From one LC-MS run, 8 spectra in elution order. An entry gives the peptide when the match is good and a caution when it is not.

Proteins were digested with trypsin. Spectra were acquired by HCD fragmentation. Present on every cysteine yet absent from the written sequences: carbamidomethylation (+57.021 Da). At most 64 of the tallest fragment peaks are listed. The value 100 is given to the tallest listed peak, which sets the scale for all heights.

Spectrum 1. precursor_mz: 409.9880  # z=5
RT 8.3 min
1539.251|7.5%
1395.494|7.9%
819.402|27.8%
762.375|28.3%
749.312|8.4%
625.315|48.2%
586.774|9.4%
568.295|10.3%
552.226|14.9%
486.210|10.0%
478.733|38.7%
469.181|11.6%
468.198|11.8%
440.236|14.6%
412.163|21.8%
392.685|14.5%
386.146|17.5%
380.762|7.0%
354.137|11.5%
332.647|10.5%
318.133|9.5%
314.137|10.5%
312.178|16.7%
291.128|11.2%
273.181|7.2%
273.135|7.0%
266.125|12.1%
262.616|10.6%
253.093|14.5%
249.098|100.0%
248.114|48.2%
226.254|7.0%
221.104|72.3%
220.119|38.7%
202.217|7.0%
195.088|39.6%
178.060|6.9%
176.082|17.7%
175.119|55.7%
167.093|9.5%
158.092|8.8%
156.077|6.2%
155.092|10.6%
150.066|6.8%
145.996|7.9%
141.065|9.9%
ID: QHYGTTGGATDHGHGQQHR via the M+1 peak - very high, 99%
Modified residues: none | Elemental formula: C83H121N33O29
Peak identities: 175.119 = y_1; 312.178 = y_2; 440.236 = y_3; 568.295 = y_4; 625.315 = y_5; 762.375 = y_6; 819.402 = y_7; 478.733 = y_8++; 586.774 = y_10++; 266.125 = b_2; 486.210 = b_4; 158.092 = y_1-NH3; 248.114 = b_2-H2O; 249.098 = b_2-NH3; 412.163 = b_3-NH3; 468.198 = b_4-H2O; 469.181 = b_4-NH3; 167.093 = int HG-CO; 195.088 = int HG; 253.093 = int DH

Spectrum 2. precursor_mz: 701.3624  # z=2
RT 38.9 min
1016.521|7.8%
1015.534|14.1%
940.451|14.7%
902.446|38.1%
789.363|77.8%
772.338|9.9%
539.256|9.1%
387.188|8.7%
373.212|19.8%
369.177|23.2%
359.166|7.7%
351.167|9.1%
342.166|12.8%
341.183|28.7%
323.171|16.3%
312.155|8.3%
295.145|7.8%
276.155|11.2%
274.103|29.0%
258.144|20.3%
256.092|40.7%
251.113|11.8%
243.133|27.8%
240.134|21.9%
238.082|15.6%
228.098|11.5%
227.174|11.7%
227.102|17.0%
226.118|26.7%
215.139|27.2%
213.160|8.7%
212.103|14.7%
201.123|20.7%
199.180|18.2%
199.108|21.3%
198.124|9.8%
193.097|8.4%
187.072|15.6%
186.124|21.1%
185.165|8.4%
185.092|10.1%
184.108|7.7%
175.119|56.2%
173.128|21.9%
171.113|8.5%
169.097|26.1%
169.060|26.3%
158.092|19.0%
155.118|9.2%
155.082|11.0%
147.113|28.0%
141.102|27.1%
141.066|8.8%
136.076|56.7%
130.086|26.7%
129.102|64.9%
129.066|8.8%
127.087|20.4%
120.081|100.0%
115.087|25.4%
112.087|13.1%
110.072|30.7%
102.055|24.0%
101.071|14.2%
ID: EGSLLLPH(ox)YNSR - very low, 35% / EGSLLLP(ox)HYNSR - very low, 20% / EGSILLP(ox)HYNSR - very low, 20%
Peak identities under the best match: 175.119 = y_1; 539.256 = y_4; 789.363 = y_6; 902.446 = y_7; 1015.534 = y_8; 187.072 = b_2; 274.103 = b_3; 387.188 = b_4; 158.092 = y_1-NH3; 359.166 = y_3-NH3; 772.338 = y_6-NH3; 169.060 = b_2-H2O; 256.092 = b_3-H2O; 369.177 = b_4-H2O; 102.055 = a_1; 240.134 = int GSL-H2O; 258.144 = int GSL; 110.072 = immonium H; 112.087 = immonium R-NH3; 136.076 = immonium Y

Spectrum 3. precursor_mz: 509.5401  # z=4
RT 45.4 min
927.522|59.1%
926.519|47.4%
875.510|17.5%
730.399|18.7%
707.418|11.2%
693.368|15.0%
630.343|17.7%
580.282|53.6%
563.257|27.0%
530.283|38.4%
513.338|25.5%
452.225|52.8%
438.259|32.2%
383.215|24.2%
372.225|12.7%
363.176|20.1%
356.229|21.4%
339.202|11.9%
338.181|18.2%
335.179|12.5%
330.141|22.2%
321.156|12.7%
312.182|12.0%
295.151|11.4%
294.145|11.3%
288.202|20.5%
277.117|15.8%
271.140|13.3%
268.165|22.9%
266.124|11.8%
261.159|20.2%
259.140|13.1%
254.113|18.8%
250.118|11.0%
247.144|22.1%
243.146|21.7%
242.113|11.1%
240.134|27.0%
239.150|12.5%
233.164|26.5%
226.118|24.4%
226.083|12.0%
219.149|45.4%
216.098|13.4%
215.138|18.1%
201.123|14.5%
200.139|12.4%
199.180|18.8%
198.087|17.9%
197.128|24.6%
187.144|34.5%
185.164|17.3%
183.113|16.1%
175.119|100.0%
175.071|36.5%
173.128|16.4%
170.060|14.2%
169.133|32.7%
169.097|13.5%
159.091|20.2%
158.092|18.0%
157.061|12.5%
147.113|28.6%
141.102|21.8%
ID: AK(carb)LSSGDVFVIPAGHPVAVK - very low, 35% / (carb)-AKLSSGDVFVIPAGHPVAVK - very low, 5%
Peak identities under the best match: 147.113 = y_1; 513.338 = y_5; 707.418 = y_7; 875.510 = y_9; 438.259 = y_9++; 243.146 = b_2; 356.229 = b_3; 530.283 = b_5; 693.368 = b_14++; 630.343 = b_19+++; 226.118 = b_2-NH3; 339.202 = b_3-NH3

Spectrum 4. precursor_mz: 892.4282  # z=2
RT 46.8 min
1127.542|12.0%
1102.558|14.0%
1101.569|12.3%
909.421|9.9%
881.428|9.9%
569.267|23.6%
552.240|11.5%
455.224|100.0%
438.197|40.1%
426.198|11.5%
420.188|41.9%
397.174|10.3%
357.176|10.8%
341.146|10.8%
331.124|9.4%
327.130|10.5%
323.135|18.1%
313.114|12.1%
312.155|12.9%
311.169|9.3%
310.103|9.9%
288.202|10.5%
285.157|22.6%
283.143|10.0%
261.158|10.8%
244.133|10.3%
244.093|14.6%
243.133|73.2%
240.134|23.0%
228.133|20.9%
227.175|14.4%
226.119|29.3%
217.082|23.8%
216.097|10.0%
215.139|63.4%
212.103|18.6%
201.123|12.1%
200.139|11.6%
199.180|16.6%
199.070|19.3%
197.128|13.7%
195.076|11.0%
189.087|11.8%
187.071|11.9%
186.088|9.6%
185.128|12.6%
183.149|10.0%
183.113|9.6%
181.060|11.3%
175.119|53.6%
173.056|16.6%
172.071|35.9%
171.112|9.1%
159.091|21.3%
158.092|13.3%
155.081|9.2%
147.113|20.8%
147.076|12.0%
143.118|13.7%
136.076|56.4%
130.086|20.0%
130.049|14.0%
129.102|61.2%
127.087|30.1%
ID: IESEGGLIETWNPN(-nh3)NK - very low, 20% / IESEGGLIETWNPNN(-nh3)K - very low, 10%
Peak identities under the best match: 147.113 = y_1; 261.158 = y_2; 455.224 = y_4; 569.267 = y_5; 243.133 = b_2; 129.102 = y_1-H2O; 130.086 = y_1-NH3; 341.146 = y_3-NH3; 438.197 = y_4-NH3; 552.240 = y_5-NH3; 312.155 = b_3-H2O; 215.139 = a_2; 228.133 = int GGL; 244.093 = int EGG; 331.124 = int SEGG; 357.176 = int EGGL; 159.091 = immonium W

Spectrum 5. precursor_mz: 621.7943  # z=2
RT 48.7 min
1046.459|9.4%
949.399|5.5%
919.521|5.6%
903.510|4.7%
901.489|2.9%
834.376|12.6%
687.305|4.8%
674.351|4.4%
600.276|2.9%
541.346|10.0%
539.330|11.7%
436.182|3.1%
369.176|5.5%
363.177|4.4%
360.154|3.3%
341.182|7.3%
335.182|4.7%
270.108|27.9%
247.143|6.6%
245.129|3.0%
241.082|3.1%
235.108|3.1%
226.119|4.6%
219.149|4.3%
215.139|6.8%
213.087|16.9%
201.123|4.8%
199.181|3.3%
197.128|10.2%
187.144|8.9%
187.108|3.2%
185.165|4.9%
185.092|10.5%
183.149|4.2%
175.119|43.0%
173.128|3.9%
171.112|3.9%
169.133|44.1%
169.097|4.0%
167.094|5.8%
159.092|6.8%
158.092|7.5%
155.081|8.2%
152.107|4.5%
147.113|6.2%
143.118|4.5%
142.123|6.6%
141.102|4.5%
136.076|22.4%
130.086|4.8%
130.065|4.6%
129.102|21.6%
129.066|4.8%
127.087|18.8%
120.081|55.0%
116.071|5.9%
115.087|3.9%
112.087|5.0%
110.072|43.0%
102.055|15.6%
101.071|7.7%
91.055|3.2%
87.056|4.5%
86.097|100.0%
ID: PVPDFSFYDR - very high, 99%
Modified residues: none | Elemental formula: C59H79N13O17 | Error: +1.9 ppm
Peak identities: 175.119 = y_1; 600.276 = y_4; 687.305 = y_5; 834.376 = y_6; 949.399 = y_7; 1046.459 = y_8; 197.128 = b_2; 158.092 = y_1-NH3; 436.182 = y_3-NH3; 169.133 = a_2; 360.154 = int PDF; 112.087 = immonium R-NH3; 120.081 = immonium F; 136.076 = immonium Y

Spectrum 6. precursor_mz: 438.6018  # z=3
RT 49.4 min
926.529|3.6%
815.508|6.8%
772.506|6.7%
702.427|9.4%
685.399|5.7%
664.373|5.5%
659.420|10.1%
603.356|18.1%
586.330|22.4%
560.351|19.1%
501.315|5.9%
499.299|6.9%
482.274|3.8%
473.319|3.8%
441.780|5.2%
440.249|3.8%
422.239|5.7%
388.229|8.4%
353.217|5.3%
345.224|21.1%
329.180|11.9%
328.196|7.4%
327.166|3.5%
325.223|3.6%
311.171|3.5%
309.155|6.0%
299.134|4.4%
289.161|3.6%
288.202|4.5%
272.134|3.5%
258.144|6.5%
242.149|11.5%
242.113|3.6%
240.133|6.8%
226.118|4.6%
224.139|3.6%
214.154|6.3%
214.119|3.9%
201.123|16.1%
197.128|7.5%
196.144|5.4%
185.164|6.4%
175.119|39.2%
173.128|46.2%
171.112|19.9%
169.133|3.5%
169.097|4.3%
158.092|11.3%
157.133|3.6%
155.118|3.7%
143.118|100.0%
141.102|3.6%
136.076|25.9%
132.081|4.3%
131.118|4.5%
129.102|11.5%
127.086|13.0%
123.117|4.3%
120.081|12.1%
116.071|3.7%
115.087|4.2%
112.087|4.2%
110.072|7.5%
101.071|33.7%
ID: GLSLQLVSK(carb)GIR - high, 85%
Modified residues: carbamylation on K9 | Elemental formula: C57H104N18O17 | Error: +0.7 ppm
Peak identities: 175.119 = y_1; 288.202 = y_2; 345.224 = y_3; 603.356 = y_5; 702.427 = y_6; 815.508 = y_7; 171.112 = b_2; 258.144 = b_3; 158.092 = y_1-NH3; 328.196 = y_3-NH3; 499.299 = y_4-NH3; 586.330 = y_5-NH3; 685.399 = y_6-NH3; 240.133 = b_3-H2O; 353.217 = b_4-H2O; 143.118 = a_2; 173.128 = int LS-CO; 201.123 = int LS; 214.154 = int LQ-CO; 242.149 = int LQ; 311.171 = int SLQ-H2O; 329.180 = int SLQ; 101.071 = immonium Q; 112.087 = immonium R-NH3

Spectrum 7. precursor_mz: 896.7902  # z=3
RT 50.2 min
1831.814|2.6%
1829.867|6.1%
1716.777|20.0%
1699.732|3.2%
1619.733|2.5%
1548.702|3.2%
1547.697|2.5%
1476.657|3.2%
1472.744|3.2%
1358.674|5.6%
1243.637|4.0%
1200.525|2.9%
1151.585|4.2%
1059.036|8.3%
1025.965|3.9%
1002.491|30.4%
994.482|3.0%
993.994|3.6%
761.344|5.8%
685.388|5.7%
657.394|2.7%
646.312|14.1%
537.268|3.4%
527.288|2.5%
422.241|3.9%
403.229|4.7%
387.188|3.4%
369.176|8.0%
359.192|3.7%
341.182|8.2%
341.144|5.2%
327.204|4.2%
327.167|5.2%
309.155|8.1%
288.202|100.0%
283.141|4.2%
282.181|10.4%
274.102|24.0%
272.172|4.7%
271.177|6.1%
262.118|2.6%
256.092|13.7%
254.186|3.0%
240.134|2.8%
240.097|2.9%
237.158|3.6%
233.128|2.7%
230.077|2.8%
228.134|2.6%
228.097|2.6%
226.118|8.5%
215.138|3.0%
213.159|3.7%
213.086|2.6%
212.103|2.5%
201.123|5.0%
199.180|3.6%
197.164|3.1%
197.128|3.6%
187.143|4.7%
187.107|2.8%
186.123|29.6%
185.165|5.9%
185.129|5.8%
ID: unassigned

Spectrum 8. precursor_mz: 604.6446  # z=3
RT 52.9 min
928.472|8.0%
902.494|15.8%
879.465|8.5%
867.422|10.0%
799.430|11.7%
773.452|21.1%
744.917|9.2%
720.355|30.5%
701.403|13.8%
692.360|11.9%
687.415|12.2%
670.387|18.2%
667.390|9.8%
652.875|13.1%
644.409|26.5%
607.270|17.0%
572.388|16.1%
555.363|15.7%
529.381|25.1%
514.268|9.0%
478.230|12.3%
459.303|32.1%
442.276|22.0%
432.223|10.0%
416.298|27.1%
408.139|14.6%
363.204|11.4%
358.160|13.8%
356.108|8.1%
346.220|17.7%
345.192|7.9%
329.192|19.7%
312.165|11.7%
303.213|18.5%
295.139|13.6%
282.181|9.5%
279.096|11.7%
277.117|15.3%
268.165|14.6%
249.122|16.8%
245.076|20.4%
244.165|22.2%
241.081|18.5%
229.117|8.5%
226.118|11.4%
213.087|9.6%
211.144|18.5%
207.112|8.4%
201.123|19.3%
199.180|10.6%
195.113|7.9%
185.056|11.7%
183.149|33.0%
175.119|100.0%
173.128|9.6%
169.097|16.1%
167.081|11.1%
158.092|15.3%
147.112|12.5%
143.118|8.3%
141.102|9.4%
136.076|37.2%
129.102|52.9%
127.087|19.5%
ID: KAYDELFEEDLLK(carb)R - high, 90%
Modified residues: carbamylation on K13 | Elemental formula: C81H126N20O27 | Error: +1.0 ppm
Peak identities: 175.119 = y_1; 346.220 = y_2; 459.303 = y_3; 572.388 = y_4; 687.415 = y_5; 363.204 = b_3; 478.230 = b_4; 607.270 = b_5; 720.355 = b_6; 867.422 = b_7; 158.092 = y_1-NH3; 329.192 = y_2-NH3; 442.276 = y_3-NH3; 555.363 = y_4-NH3; 670.387 = y_5-NH3; 799.430 = y_6-NH3; 928.472 = y_7-NH3; 345.192 = b_3-H2O; 692.360 = a_6; 358.160 = int DEL; 408.139 = int YDE; 136.076 = immonium Y